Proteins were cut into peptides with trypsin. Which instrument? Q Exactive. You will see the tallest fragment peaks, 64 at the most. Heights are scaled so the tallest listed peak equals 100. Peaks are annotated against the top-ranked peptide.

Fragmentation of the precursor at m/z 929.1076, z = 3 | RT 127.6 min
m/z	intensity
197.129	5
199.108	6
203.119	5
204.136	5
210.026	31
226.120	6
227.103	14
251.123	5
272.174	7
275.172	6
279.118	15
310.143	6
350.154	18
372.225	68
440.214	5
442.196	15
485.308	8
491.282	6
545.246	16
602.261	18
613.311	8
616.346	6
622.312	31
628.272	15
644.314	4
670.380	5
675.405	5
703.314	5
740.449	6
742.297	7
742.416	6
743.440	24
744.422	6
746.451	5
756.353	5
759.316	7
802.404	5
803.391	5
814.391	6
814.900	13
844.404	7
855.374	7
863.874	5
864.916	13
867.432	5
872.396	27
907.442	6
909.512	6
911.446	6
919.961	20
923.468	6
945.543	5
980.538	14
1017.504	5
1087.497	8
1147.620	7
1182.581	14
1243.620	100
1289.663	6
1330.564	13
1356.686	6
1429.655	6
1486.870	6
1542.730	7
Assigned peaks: y2 +GK (204.14), y3 +A (275.17), y4 +P (372.23), y5 +L (485.31), y6 +M (616.35), y9 +TNW (1017.50), y11 +PE (1243.62), y11^2 (622.31), y12 +I (1356.69), y16^2 (923.47), b2 +FM (279.12), b3 +A (350.15), b5 +FM (628.27), b12 (1330.56), b13 +V (1429.66), b14 +I (1542.73), y11-H2O^2 (613.31), a2 (251.12), PE-CO internal (199.11), PAG internal (226.12), PE internal (227.10), PETN internal (442.20), PETNWM internal (759.32)
Assignment: FMAFMTGPGFQDVIPETNWMLPAGK
How sure: 99%
Calculated mass: 2784.3114 Da | Precursor error: -3.7 ppm | Matched intensity: 50% | Backbone bonds with an ion: 13 of 24 | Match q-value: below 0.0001 | Measured neutral mass: 2784.301 Da | Stretches of unproven order: F1-M2, F4-M5, T6-G9, F10-D12, P15-E16, T17-W19, G24-K25